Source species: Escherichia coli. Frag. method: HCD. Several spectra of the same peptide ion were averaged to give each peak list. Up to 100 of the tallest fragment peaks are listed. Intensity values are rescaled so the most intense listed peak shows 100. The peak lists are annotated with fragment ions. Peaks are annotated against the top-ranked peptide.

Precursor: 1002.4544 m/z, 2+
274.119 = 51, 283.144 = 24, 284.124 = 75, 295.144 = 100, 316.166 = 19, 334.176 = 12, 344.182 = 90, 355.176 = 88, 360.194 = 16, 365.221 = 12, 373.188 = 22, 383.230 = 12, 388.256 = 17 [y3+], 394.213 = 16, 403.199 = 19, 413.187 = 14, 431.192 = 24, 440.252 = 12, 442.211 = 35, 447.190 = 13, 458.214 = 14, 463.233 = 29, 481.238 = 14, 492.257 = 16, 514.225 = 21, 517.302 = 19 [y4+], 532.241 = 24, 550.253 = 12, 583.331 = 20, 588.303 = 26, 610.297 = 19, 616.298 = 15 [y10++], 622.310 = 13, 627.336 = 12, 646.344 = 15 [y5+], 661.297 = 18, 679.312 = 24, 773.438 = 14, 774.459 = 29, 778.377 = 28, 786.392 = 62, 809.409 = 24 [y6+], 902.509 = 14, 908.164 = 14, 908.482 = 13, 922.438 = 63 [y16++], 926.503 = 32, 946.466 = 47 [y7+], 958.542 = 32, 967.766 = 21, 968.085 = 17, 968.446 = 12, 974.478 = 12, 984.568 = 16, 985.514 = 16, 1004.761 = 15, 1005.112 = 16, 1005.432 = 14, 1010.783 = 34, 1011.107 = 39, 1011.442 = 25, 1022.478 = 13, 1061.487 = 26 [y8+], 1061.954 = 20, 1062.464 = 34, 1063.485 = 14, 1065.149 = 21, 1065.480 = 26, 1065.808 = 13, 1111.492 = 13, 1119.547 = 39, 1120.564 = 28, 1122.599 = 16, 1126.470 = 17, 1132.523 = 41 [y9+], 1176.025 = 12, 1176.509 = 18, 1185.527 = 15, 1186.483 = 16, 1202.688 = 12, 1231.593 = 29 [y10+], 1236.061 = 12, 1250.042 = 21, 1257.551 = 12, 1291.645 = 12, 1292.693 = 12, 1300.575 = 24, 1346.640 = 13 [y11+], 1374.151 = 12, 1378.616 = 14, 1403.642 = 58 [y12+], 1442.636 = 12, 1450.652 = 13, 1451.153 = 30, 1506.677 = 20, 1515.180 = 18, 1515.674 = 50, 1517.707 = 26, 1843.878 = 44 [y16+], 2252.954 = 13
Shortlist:
1. C(+57.02)PTELGDVADHYEELQK: 99%
Modifications: carbamidomethylation on C1
Elemental formula: C85H130N22O32S
Calculated mass: 2002.8942 Da
Bonds covered: 11 of 16
Protein's organism: Escherichia coli